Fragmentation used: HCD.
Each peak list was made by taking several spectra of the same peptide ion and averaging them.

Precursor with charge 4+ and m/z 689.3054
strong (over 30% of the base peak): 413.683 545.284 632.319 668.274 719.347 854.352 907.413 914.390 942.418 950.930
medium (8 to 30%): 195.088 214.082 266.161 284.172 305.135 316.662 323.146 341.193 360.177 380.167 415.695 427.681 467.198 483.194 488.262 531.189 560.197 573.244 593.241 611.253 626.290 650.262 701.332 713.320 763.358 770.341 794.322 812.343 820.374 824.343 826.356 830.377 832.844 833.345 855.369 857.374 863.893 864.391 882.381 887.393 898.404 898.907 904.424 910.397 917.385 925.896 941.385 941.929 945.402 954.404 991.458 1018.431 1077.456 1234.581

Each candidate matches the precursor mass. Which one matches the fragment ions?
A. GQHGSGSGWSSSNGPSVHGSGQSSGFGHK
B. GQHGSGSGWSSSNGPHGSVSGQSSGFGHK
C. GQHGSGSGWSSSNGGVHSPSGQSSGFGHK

B
The number of matched b and y ions is 28 for A, 30 for B and 28 for C.

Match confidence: very high
Fragment matches: 284.172 is y(2)+, 341.193 is y(3)+, 488.262 is y(4)+, 545.284 is y(5)+, 632.319 is y(6)+, 316.662 is y(6)++, 719.347 is y(7)+, 360.177 is y(7)++, 904.424 is y(9)+, 991.458 is y(10)+, 1234.581 is y(13)+, 763.358 is y(16)++, 820.374 is y(17)++, 863.893 is y(18)++, 907.413 is y(19)++, 950.930 is y(20)++, 323.146 is b(3)+, 380.167 is b(4)+, 467.198 is b(5)+, 611.253 is b(7)+, 668.274 is b(8)+, 854.352 is b(9)+, 427.681 is b(9)++, 941.385 is b(10)+, 832.844 is b(18)++, 882.381 is b(19)++, 925.896 is b(20)++, 954.404 is b(21)++, 1018.431 is b(22)++, 824.343 is b(27)+++, 266.161 is y(2)-H2O+, 701.332 is y(7)-H2O+, 830.377 is y(8)-NH3+, 415.695 is y(8)-NH3++, 887.393 is y(9)-NH3+, 898.404 is y(19)-H2O++, 898.907 is y(19)-NH3++, 941.929 is y(20)-H2O++, 942.418 is y(20)-NH3++, 305.135 is b(3)-H2O+, 593.241 is b(7)-H2O+, 650.262 is b(8)-H2O+, 917.385 is b(20)-NH3++, 945.402 is b(21)-H2O++, 826.356 is a(9)+, 195.088 is internal-HG, 833.345 is b(18)++ iso1, 855.369 is b(9)+ iso1, 864.391 is y(18)++ iso1